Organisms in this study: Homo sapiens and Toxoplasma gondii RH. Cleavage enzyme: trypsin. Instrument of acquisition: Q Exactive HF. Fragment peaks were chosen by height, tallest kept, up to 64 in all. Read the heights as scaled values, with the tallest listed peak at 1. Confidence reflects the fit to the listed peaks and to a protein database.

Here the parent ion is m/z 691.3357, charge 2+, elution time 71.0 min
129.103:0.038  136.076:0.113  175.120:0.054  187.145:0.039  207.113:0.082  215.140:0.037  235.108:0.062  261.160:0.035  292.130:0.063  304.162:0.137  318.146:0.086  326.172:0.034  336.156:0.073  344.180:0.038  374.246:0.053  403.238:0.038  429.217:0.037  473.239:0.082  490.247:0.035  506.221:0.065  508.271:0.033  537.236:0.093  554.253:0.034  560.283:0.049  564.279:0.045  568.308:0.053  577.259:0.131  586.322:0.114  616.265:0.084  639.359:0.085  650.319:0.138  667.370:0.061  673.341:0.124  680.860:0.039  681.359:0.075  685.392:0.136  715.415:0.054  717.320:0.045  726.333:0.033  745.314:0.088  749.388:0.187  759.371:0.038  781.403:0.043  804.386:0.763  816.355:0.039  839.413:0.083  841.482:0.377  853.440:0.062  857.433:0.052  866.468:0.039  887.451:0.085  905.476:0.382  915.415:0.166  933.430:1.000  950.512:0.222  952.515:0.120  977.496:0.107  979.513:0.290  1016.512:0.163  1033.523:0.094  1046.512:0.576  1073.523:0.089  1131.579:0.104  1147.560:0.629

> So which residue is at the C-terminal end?
It is arginine (R).

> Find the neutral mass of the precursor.
That works out to 1380.657 Da: (m/z − 1.00728) × 2.

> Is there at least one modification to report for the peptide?
No reportable modification.

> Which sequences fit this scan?
AYTLELNASDER
Probability correct: 99%
Competing matches: none close

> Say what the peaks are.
[(136.076, "imm. Y"), (175.120, "y1"), (187.145, "int(TL-CO)"), (207.113, "a2"), (215.140, "int(TL)"), (235.108, "b2"), (304.162, "y2"), (318.146, "b3-H2O"), (326.172, "int(TLE-H2O)"), (336.156, "b3"), (344.180, "int(TLE)"), (506.221, "y4"), (577.259, "y5"), (804.386, "y7"), (915.415, "y8-H2O"), (933.430, "y8"), (1046.512, "y9"), (1147.560, "y10")]

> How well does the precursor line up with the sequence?
We calculate m/z 691.3333, so the error is +3.4 ppm.

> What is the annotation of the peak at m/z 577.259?
The signal at m/z 577.259 is annotated y5: the last 5 residues (ASDER), charge 1+.